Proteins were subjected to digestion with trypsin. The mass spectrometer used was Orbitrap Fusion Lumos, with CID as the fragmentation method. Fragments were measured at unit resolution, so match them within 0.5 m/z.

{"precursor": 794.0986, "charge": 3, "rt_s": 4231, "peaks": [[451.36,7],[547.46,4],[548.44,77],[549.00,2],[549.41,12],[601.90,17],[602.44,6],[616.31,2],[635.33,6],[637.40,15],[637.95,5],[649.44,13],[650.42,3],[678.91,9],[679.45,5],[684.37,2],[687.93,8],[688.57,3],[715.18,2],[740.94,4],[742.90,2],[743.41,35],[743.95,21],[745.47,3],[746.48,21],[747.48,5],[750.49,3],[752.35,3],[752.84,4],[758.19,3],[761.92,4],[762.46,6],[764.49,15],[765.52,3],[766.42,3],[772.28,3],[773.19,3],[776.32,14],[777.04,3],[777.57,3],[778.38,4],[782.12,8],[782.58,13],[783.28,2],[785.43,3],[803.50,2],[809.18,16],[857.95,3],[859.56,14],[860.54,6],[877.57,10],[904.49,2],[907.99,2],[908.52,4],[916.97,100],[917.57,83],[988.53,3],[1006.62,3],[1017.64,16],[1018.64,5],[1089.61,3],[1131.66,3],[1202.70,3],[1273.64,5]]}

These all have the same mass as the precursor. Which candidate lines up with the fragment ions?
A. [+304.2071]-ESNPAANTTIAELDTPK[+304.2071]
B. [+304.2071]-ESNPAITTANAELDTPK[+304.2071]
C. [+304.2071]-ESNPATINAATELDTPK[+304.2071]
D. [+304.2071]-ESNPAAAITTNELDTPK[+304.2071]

Option C: [+304.2071]-ESNPATINAATELDTPK[+304.2071]. Matching b and y ions: 10 for A, 10 for B, 13 for C and 8 for D.

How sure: almost certain, 99%
Fragment assignments: 451.36 [y1]; 548.44 [y2]; 601.90 [b9++]; 635.33 [b3]; 637.40 [b10++]; 649.44 [y3]; 650.42 [y3 isotope]; 678.91 [b11-H2O++]; 687.93 [b11++]; 743.41 [b12-H2O++]; 746.48 [y4-H2O]; 764.49 [y4]; 765.52 [y4 isotope]; 785.43 [b5-H2O]; 803.50 [b5]; 809.18 [b13++]; 859.56 [y5-H2O]; 877.57 [y5]; 904.49 [b6]; 916.97 [b15++]; 1006.62 [y6]; 1017.64 [b7]; 1018.64 [b7 isotope]; 1089.61 [y7-H2O]; 1131.66 [b8]; 1202.70 [b9]; 1273.64 [b10]